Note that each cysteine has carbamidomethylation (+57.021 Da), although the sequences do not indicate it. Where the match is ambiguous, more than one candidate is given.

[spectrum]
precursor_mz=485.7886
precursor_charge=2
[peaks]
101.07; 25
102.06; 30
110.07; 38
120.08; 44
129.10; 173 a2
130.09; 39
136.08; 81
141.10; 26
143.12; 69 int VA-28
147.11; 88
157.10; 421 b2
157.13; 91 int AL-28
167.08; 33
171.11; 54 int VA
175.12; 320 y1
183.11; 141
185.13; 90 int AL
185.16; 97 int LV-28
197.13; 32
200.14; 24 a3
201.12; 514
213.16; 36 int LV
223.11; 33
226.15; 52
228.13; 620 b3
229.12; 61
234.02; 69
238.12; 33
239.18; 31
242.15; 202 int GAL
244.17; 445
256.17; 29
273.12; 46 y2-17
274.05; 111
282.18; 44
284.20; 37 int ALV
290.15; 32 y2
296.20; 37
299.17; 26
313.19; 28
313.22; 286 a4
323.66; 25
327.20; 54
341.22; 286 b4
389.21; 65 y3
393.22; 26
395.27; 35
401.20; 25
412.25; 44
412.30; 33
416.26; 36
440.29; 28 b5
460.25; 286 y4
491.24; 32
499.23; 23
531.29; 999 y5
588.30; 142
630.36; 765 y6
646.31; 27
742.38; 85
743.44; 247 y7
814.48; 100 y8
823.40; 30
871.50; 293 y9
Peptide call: VGALVAAVDR
Conf.: 99%
Modifications: none; Error: +2.0 ppm; Bond coverage: 9 of 9; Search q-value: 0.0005

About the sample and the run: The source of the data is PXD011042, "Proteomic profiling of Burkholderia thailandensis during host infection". Species listed for the study: Homo sapiens and Burkholderia thailandensis. Experimental condition: extract: total lysate (input); fraction: gel band 9. For digestion, trypsin was used. Spectrometer: Q Exactive.